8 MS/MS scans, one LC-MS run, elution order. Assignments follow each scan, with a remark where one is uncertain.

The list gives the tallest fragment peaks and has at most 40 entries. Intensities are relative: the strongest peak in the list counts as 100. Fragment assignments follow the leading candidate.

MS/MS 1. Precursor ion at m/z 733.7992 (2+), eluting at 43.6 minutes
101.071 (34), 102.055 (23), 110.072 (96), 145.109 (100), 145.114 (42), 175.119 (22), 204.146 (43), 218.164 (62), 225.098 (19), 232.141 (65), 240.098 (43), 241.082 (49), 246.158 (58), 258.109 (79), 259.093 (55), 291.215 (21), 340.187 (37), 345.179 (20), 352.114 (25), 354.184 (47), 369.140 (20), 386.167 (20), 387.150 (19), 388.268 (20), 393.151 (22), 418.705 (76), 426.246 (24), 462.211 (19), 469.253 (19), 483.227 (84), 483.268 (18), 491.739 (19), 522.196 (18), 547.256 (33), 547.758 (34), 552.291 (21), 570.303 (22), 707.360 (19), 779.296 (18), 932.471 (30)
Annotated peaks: 145.109: cleaved tag, 110.072: imm H, 483.227: b8-H3PO4++, 258.109: y2-H2O+, 418.705: b7-H3PO4++, 218.164: a1+, 246.158: b1+, 259.093: y2-NH3+, 354.184: b6-H3PO4++, 101.071: imm Q, 547.758: b9-H3PO4++ M+1, 547.256: b9-H3PO4++, 102.055: imm E, 570.303: b5-H3PO4+, 386.167: y3-H2O+, 387.150: y3-NH3+, 225.098: SH internal, 707.360: b6-H3PO4+, 483.268: b4-H3PO4+
Possible sequences:
1. [+144.1021]-TPS[+79.9663]ASHEEQQE | fairly confident
Matched intensity: 60% | Bond coverage: 1 of 10 | Neutral mass: 1465.584 Da

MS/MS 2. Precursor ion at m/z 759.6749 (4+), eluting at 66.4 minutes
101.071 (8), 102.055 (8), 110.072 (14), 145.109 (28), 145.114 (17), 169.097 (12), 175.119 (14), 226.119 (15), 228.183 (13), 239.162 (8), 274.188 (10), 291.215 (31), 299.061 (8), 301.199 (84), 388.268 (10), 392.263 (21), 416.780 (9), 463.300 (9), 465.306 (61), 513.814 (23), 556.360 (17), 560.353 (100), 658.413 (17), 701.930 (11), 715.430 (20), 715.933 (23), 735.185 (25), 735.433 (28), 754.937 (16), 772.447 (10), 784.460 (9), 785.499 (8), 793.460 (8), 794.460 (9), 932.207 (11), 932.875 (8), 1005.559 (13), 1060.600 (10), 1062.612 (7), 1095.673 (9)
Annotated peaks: 560.353: y4+, 465.306: y6++, 291.215: y1+, 735.433: precursor-H3PO4++++ M+1, 145.109: cleaved tag, 735.185: precursor-H3PO4++++, 715.933: b10++ M+1, 392.263: y2+, 715.430: b10++, 658.413: b4+, 226.119: PQ internal, 169.097: AP internal, 1060.600: b8+, 772.447: PK[+144.1021]PFSA internal, 274.188: y1-NH3+, 463.300: y3+, 416.780: y5++, 1095.673: y8-H3PO4+, 101.071: imm Q
Possible sequences:
1. [+144.1021]-SGPK[+144.1021]PFSAPK[+144.1021]PQTSPS[+79.9663]PK[+144.1021]PATK[+144.1021] | leaning
2. [+144.1021]-SGPK[+144.1021]PFSAPK[+144.1021]PQTS[+79.9663]PSPK[+144.1021]PATK[+144.1021] | doubtful
Neutral mass: 3034.670 Da

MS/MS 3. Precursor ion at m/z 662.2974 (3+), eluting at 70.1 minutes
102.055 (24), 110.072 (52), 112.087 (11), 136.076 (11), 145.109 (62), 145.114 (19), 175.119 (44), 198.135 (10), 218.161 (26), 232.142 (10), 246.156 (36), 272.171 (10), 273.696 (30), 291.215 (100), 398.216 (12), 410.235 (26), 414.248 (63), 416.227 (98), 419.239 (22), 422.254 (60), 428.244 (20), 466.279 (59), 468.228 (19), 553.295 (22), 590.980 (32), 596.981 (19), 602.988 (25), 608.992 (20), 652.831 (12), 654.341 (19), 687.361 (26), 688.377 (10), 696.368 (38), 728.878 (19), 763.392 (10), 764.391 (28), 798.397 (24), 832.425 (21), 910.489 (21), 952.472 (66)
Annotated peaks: 291.215: y1+, 416.227: b3-H3PO4+, 952.472: y8+, 145.109: cleaved tag, 422.254: y2+, 246.156: b1+, 687.361: y12-H3PO4++, 218.161: a1+, 798.397: y6+, 553.295: y3+, 654.341: y4+, 468.228: b7-H3PO4++, 112.087: imm R-NH3
Possible sequences:
1. [+144.1021]-TST[+79.9663]PVRS[+79.9663]PGGSTMMK[+144.1021] | leaning
2. [+144.1021]-TS[+79.9663]TPVRS[+79.9663]PGGSTMMK[+144.1021] | doubtful
Neutral mass: 1983.870 Da

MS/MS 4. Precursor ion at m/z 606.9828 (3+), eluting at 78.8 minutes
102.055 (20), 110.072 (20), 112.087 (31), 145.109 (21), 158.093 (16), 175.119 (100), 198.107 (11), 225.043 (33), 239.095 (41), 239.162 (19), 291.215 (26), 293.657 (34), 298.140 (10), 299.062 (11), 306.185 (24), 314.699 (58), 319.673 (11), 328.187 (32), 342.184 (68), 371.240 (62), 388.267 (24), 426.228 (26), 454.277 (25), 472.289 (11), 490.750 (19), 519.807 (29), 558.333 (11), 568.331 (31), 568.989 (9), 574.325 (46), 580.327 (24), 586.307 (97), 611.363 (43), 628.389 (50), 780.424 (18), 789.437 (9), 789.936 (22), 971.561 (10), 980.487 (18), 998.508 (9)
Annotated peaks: 175.119: y1+, 586.307: b4-H3PO4+, 342.184: b5-H3PO4++, 371.240: y6++, 314.699: y5++, 628.389: y5+, 574.325: precursor-H3PO4+++, 611.363: y5-NH3+, 293.657: b4-H3PO4++, 568.331: y10++, 112.087: imm R-NH3, 519.807: y9++, 426.228: b7-H3PO4++, 454.277: PSLR internal, 306.185: y5-NH3++, 145.109: cleaved tag, 102.055: imm E, 490.750: b8-H3PO4++, 980.487: b8-H3PO4+, 158.093: y1-NH3+, 298.140: PAE internal
Possible sequences:
1. [+144.1021]-RSES[+79.9663]PPAELPSLRR | fairly confident
2. [+144.1021]-RS[+79.9663]ESPPAELPSLRR | doubtful
Matched intensity: 70% | Bond coverage: 5 of 13 | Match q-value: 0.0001 | Neutral mass: 1817.927 Da

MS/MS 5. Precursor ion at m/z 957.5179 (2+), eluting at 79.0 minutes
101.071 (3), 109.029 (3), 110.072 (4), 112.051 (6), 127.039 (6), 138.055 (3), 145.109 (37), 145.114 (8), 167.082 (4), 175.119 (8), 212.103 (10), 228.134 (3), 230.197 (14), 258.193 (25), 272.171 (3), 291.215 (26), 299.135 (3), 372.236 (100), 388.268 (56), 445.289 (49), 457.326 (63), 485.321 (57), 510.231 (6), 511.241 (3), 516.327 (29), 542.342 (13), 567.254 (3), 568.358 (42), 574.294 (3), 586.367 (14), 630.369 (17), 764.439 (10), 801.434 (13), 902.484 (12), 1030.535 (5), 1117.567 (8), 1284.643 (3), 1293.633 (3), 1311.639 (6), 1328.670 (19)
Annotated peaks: 372.236: b2+, 457.326: a3+, 485.321: b3+, 388.268: y2+, 445.289: y3+, 568.358: b4-H2O+, 145.109: cleaved tag, 516.327: y4+, 291.215: y1+, 258.193: b1+, 1328.670: y13+, 630.369: y5+, 586.367: b4+, 230.197: a1+, 801.434: y7+, 902.484: y8+, 212.103: PN internal, 1117.567: y11+, 1311.639: y13-NH3+, 1030.535: y10+, 299.135: PNS internal, 228.134: NI internal
Possible sequences:
1. [+144.1021]-LNITPNSGATGNNAGPK[+144.1021] | confident
Matched intensity: 87% | Bond coverage: 13 of 16 | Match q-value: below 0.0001 | Neutral mass: 1913.021 Da

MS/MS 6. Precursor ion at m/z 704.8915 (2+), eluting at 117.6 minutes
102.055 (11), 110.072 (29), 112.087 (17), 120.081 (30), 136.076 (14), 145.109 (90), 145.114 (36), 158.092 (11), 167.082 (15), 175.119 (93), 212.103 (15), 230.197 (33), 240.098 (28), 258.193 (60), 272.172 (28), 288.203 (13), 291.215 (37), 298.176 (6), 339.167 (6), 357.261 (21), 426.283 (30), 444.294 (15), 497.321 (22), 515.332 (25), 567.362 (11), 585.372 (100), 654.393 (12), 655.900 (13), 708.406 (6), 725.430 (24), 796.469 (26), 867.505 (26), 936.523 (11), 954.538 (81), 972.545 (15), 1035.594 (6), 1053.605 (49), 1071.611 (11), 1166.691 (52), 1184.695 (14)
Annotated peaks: 585.372: y5+, 175.119: y1+, 145.109: cleaved tag, 954.538: y10-H3PO4+, 258.193: b1+, 1053.605: y11-H3PO4+, 230.197: a1+, 426.283: b3-H2O+, 796.469: y8-H3PO4+, 867.505: y9-H3PO4+, 515.332: b4+, 725.430: y7-H3PO4+, 497.321: b4-H2O+, 357.261: b2+, 112.087: imm R-NH3, 444.294: b3+, 288.203: y2+, 655.900: precursor-H3PO4++, 654.393: y6-H3PO4+, 158.092: y1-NH3+, 567.362: y5-H2O+, 298.176: PSL internal
Possible sequences:
1. [+144.1021]-LVSAAAS[+79.9663]PSLIR | confident
Matched intensity: 68% | Bond coverage: 7 of 11 | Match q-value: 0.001 | Neutral mass: 1407.768 Da

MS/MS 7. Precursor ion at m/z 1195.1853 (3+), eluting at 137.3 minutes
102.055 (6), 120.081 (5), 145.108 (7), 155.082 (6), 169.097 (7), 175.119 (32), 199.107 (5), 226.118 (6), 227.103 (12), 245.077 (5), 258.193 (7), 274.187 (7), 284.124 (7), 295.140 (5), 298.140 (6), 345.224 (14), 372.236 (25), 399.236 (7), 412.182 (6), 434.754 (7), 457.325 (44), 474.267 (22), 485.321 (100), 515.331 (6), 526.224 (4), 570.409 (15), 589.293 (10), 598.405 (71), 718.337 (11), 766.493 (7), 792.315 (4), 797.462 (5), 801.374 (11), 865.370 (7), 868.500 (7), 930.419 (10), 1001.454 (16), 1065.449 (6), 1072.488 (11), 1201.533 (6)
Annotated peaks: 485.321: b4+, 598.405: b5+, 457.325: a4+, 175.119: y1+, 372.236: b3+, 474.267: y4+, 1001.454: y9-CH4SO+, 570.409: a5+, 345.224: y3+, 227.103: PE internal, 718.337: y6+, 1072.488: y10-CH4SO+, 801.374: y7-CH4SO+, 930.419: y8-CH4SO+, 589.293: y5+, 274.187: y2+, 284.124: GPE internal, 865.370: y7+, 766.493: b7+, 169.097: PA internal, 145.108: cleaved tag, 258.193: b1+, 102.055: imm E, 412.182: PAGGE internal, 298.140: PEA internal, 1201.533: y11-CH4SO+, 1065.449: y9+, 226.118: PAG internal, 155.082: GP internal, 199.107: PE-CO internal, 245.077: DE internal, 526.224: PAGGEN internal
Possible sequences:
1. [+144.1021]-LGGLLPAGGENGPEATDVS[+79.9663]DEDEAAEM[+15.9949]EDEAVR | tentative
2. [+144.1021]-LGGLLPAGGENGPEAT[+79.9663]DVSDEDEAAEM[+15.9949]EDEAVR | doubtful
Neutral mass: 3582.534 Da

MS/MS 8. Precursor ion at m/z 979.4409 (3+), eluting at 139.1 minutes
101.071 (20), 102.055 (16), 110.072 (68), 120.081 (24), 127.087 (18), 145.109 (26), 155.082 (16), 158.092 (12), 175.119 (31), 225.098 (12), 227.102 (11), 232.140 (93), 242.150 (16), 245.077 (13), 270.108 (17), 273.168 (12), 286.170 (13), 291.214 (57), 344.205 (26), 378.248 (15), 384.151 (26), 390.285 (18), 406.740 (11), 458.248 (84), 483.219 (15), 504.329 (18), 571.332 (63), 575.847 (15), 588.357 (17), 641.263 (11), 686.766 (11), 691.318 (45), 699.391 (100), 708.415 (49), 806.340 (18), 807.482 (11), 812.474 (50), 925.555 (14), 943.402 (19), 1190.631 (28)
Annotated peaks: 699.391: b6+, 232.140: y2+, 458.248: b4+, 110.072: imm H, 571.332: b5+, 812.474: b7+, 691.318: y6+, 175.119: y1+, 344.205: b3+, 145.109: cleaved tag, 101.071: imm Q, 943.402: y8+, 806.340: y7+, 242.150: LQ internal, 102.055: imm E, 925.555: b8+, 273.168: b2+, 158.092: y1-NH3+
Possible sequences:
1. [+144.1021]-GAANLQLIQALSDS[+79.9663]EEEHDSAWDGR | tentative
2. [+144.1021]-GAANLQLIQALS[+79.9663]DSEEEHDSAWDGR | tentative
Neutral mass: 2935.301 Da

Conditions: Taxonomy: Mus musculus. The study asks how type I interferon (IFN-α) changes protein phosphorylation in the brain. Primary mouse microglia and astrocytes were treated with IFN-α for 0, 5, 15 and 30 min, and cerebella of transgenic GIFN39 mice with brain-targeted IFN-α production were compared with wild-type mice. Conditions were multiplexed with isobaric labels, and peptides were split into phospho-enriched and non-phosphorylated populations with HILIC fractionation. The digestion used trypsin. The instrument in this experiment was Q Exactive.